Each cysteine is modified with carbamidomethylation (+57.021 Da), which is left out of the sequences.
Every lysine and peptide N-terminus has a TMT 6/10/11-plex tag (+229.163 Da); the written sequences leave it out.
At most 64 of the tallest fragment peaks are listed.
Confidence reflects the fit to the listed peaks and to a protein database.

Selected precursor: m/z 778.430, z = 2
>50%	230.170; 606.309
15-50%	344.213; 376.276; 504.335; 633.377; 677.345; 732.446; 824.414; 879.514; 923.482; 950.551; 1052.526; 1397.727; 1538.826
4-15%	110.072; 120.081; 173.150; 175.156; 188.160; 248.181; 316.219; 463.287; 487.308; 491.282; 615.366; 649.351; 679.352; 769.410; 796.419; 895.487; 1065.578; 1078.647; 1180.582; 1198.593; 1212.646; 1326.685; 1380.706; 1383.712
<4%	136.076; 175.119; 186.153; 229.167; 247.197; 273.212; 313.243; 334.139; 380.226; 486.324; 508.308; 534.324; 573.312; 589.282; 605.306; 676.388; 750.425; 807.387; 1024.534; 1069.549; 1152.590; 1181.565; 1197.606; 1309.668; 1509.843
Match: NFDAFVEQK
Probability correct: 0.99
Mods: only the fixed ones
Formula: C66[13C]8H112N14[15N]2O20
Intensity explained: 79%
Backbone bonds with an ion: 8 of 8
From protein: Aerobic glycerol-3-phosphate dehydrogenase (glpD, Q99UH2)
Location: 422-430
Order not shown by the fragments: none
Peak assignments:
- 230.17: intact tag
- 606.31: b(3)
- 824.41: b(5)
- 950.55: y(6)
- 344.21: b(1)
- 376.28: y(1)
- 633.38: y(3)
- 677.35: b(4)
- 504.34: y(2)
- 923.48: b(6)
- 1052.53: b(7)
- 732.45: y(4)
- 879.51: y(5)
- 491.28: b(2)
- 796.42: a(5)
- 1065.58: y(7)
- 1212.65: y(8)
- 463.29: a(2)
- 1180.58: b(8)
- 316.22: a(1)
- 895.49: a(6)
- 487.31: y(2)-17
- 120.08: F immonium
- 615.37: y(3)-18
- 649.35: a(4)
- 589.28: b(3)-17
- 1024.53: a(7)
- 486.32: y(2)-18
- 334.14: int FDA
- 1152.59: a(8)
- 807.39: b(5)-17

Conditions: This sample is of Staphylococcus aureus origin. Conditions of this sample: tmt mix: ticagrelor doses and temperatures (2D thermal proteome profiling). Digestion protease: trypsin. Mass spectrometer used: Q Exactive.